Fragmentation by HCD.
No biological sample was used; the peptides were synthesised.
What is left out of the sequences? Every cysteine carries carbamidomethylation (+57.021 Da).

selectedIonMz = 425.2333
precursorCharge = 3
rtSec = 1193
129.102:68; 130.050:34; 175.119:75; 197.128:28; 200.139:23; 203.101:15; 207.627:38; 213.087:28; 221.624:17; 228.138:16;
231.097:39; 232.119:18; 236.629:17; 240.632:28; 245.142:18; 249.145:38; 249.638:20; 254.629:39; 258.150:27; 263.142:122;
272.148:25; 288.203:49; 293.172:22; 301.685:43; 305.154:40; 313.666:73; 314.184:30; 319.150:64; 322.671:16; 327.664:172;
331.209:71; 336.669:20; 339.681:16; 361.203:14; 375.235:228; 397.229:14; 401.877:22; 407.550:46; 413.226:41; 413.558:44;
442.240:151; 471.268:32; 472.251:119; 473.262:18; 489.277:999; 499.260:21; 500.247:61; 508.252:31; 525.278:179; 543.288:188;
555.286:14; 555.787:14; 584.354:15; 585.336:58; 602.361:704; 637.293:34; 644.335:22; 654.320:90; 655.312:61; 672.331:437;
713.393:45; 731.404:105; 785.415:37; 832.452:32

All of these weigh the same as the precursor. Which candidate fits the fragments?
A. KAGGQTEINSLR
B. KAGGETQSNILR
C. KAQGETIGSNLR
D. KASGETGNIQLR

The answer is KAGGQTEINSLR, option A.

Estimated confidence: confident
Assignments:
175.119 → y1
288.203 → y2
375.235 → y3
489.277 → y4
245.142 → y4^2+
602.361 → y5
301.685 → y5^2+
731.404 → y6
832.452 → y7
200.139 → b2
314.184 → b4
442.240 → b5
221.624 → b5^2+
543.288 → b6
272.148 → b6^2+
672.331 → b7
336.669 → b7^2+
785.415 → b8
471.268 → y4-18
472.251 → y4-17
236.629 → y4-17^2+
584.354 → y5-18
585.336 → y5-17
293.172 → y5-17^2+
713.393 → y6-18
525.278 → b6-18
263.142 → b6-18^2+
654.320 → b7-18
327.664 → b7-18^2+
644.335 → a7
203.101 → internal TE-28
213.087 → internal TE-18
231.097 → internal TE